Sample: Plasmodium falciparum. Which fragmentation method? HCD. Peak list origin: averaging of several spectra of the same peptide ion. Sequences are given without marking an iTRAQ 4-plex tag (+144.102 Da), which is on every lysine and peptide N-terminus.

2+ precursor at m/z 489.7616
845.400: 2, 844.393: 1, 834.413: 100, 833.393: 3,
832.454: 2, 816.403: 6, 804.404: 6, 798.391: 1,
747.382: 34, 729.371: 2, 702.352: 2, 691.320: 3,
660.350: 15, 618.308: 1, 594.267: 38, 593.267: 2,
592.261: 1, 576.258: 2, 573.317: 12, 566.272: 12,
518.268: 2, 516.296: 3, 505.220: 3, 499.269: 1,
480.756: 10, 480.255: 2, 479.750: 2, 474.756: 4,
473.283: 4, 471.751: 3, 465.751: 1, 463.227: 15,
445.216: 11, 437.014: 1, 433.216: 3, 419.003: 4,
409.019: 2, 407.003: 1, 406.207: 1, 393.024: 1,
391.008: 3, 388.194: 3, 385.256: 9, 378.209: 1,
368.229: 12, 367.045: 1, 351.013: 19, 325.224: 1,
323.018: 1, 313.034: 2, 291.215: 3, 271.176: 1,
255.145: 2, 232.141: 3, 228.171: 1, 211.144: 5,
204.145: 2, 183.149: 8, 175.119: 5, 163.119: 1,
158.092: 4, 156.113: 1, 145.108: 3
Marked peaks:
145.108,cleaved tag
158.092,y1-NH3
175.119,y1
183.149,int. PI-CO
204.145,a1
211.144,int. PI
232.141,b1
271.176,y2-NH3
368.229,y3-NH3
378.209,a3
385.256,y3
388.194,b3-H2O
406.207,b3
445.216,b4-H2O
463.227,b4
480.756,precursor-H2O(2+)
499.269,y4-NH3
516.296,y4
566.272,a5
573.317,y5
576.258,b5-H2O
594.267,b5
660.350,y6
691.320,b6
729.371,y7-H2O
747.382,y7
804.404,b7
Candidates: {"SSSGMPIR": 0.99}
Modified residues: only the fixed ones; Formula: C37[13C]3H71N12[15N]O13S; Theoretical neutral mass: 977.5086 Da; Explained intensity: 54%; Bonds covered: 7 of 7